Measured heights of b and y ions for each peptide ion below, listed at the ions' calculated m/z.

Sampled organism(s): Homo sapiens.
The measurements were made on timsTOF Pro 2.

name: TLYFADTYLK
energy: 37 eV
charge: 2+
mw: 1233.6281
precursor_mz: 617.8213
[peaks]
215.139  0.74 (b2), 423.260  0.68 (y3), 524.308  0.40 (y4), 639.335  0.54 (y5), 710.372  0.29 (y6),
857.440  0.48 (y7), 1020.504  1.00 (y8)
//

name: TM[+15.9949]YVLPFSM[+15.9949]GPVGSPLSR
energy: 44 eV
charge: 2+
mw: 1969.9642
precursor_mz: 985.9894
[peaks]
412.154  1.00 (b3), 472.288  0.65 (y4), 511.222  0.09 (b4), 616.341  0.49 (y6), 624.306  0.58 (b5),
869.484  0.41 (y9), 955.459  0.14 (b8), 1102.495  0.46 (b9), 1250.620  0.16 (y12), 1347.673  0.28 (y13),
1559.825  0.42 (y15)
//

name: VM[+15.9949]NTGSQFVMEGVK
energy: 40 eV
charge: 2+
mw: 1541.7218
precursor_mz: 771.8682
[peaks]
247.111  0.73 (b2), 303.203  0.90 (y3), 361.154  0.81 (b3), 462.202  0.65 (b4), 519.223  0.92 (b5),
563.286  1.00 (y5), 662.354  0.96 (y6), 734.314  0.28 (b7), 809.423  0.12 (y7), 937.481  0.74 (y8),
1024.513  0.45 (y9), 1081.535  0.95 (y10), 1182.582  0.77 (y11), 1296.625  0.18 (y12)
//

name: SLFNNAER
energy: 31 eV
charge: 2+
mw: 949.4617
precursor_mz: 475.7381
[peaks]
304.162  0.39 (y2), 348.192  0.42 (b3), 375.199  0.40 (y3), 489.242  1.00 (y4), 603.284  0.73 (y5),
750.353  0.78 (y6), 863.437  0.38 (y7)
//

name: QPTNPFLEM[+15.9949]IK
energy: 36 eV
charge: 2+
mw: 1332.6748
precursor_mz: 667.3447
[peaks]
407.232  0.75 (y3), 536.275  0.62 (y4), 538.262  0.49 (b5), 649.359  1.00 (y5), 796.427  0.69 (y6),
798.414  0.29 (b7), 893.480  0.36 (y7), 927.457  0.54 (b8), 1007.523  0.61 (y8), 1108.571  0.58 (y9)
//

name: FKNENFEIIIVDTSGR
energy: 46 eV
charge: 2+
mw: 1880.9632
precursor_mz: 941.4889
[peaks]
420.220  0.55 (y4), 519.256  0.49 (b4), 633.299  1.00 (b5), 634.315  0.64 (y6), 747.400  1.00 (y7),
860.484  0.73 (y8), 973.568  0.58 (y9), 1022.494  0.93 (b8), 1102.610  0.89 (y10), 1135.578  0.11 (b9),
1249.679  0.27 (y11), 1363.722  0.25 (y12)
//

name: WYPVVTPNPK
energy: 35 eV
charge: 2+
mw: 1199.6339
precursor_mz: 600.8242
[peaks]
455.261  1.00 (y4), 556.309  0.82 (y5), 655.377  0.79 (y6), 754.446  0.18 (y7), 851.499  0.46 (y8),
957.483  0.53 (b8), 1014.562  0.59 (y9)
//

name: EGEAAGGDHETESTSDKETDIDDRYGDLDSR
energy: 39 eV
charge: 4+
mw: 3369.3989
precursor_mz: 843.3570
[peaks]
262.151  0.26 (y2), 316.114  0.73 (b3), 387.151  0.77 (b4), 458.188  0.54 (b5), 490.262  0.68 (y4),
491.241  0.63 (y8^2+), 548.755  0.80 (y9^2+), 606.268  0.89 (y10^2+), 662.310  0.56 (y6), 662.810  0.51 (y11^2+),
729.784  0.54 (b15^2+), 770.847  0.71 (y13^2+), 787.298  0.63 (b16^2+), 835.369  0.57 (y14^2+), 899.416  0.43 (y15^2+),
915.867  0.64 (b18^2+), 956.930  0.80 (y16^2+), 1000.446  0.41 (y17^2+), 1023.904  1.00 (b20^2+), 1050.969  0.69 (y18^2+),
1054.407  0.21 (b11), 1094.485  0.37 (y19^2+), 1137.959  0.48 (b22^2+), 1209.531  0.80 (y21^2+)
//

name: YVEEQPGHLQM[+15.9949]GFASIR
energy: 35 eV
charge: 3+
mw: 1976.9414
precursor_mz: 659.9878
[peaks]
263.139  0.42 (b2), 375.235  0.29 (y3), 392.182  0.33 (b3), 446.272  0.19 (y4), 519.774  0.46 (y9^2+),
521.224  0.16 (b4), 588.303  0.38 (y10^2+), 616.814  0.67 (y11^2+), 649.283  0.46 (b5), 650.362  0.25 (y6),
665.340  1.00 (y12^2+), 729.370  0.35 (y13^2+), 793.891  0.83 (y14^2+), 797.397  0.21 (y7), 858.412  0.67 (y15^2+),
907.946  0.45 (y16^2+), 925.456  0.25 (y8), 940.416  0.31 (b8), 1038.540  0.27 (y9), 1175.599  0.66 (y10),
1181.559  0.17 (b10), 1328.594  0.28 (b11), 1329.673  0.22 (y12)
//

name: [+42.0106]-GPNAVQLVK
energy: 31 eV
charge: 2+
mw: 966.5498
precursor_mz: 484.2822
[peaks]
311.135  0.90 (b3), 382.172  0.76 (b4), 586.392  0.92 (y5), 657.429  0.56 (y6), 771.472  1.00 (y7),
821.452  0.52 (b8)
//

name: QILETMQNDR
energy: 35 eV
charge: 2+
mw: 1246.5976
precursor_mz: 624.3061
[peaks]
404.189  0.28 (y3), 484.277  0.48 (b4), 532.247  0.16 (y4), 764.336  0.52 (y6), 893.378  0.66 (y7),
958.466  0.37 (b8), 1006.462  1.00 (y8)
//

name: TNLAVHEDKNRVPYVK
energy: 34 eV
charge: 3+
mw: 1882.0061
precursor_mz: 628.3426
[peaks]
216.098  0.48 (b2), 329.182  0.37 (b3), 383.198  0.54 (b7^2+), 499.287  0.42 (b5), 502.306  0.34 (y8^2+),
506.297  0.16 (y4), 624.341  0.50 (y10^2+), 636.346  0.31 (b6), 692.870  1.00 (y11^2+), 761.467  0.37 (y6),
777.923  0.47 (y13^2+), 834.465  0.84 (y14^2+), 868.958  0.40 (b15^2+), 891.487  0.73 (y15^2+), 1118.632  0.15 (y9)
//